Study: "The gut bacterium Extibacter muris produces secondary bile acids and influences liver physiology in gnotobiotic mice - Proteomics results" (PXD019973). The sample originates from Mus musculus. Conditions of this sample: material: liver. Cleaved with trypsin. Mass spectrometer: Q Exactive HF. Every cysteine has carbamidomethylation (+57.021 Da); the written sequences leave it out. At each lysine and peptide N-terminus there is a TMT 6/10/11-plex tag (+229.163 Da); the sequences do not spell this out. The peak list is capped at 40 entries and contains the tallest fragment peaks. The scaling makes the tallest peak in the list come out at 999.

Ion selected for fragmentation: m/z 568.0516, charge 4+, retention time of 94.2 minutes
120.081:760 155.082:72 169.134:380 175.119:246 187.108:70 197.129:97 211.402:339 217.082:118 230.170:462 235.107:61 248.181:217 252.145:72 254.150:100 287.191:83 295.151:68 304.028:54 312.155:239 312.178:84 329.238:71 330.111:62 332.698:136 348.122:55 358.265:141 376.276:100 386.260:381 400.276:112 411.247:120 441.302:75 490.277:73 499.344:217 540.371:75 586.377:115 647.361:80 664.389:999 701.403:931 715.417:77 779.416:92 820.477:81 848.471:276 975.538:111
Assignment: GVLSDFMTDVPVDPGVVHR (very strong, 99%)
Theoretical neutral mass: 2268.1775 Da | Mass error: -0.1 ppm | Matched intensity: 83% | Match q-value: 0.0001 | Measured neutral mass: 2268.177 Da | Order not shown by the fragments: M7-V10, P11-V12, P14-V16
Fragment matches:
- imm. F, 120.081
- int PG, 155.082
- int VP-CO, 169.134
- y(1), 175.119
- int VP, 197.129
- int TD, 217.082
- whole tag, 230.170
- int PGV, 254.150
- b(1), 287.191
- y(2)-NH3, 295.151
- int DVP, 312.155
- y(2), 312.178
- int MTD-H2O, 330.111
- y(6)++, 332.698
- int MTD, 348.122
- a(2), 358.265
- b(2), 386.260
- y(3), 411.247
- int PGVVH, 490.277
- b(3), 499.344
- b(4), 586.377
- y(6)-NH3, 647.361
- y(6), 664.389
- b(5), 701.403
- y(7), 779.416
- a(6), 820.477
- b(6), 848.471
- y(9), 975.538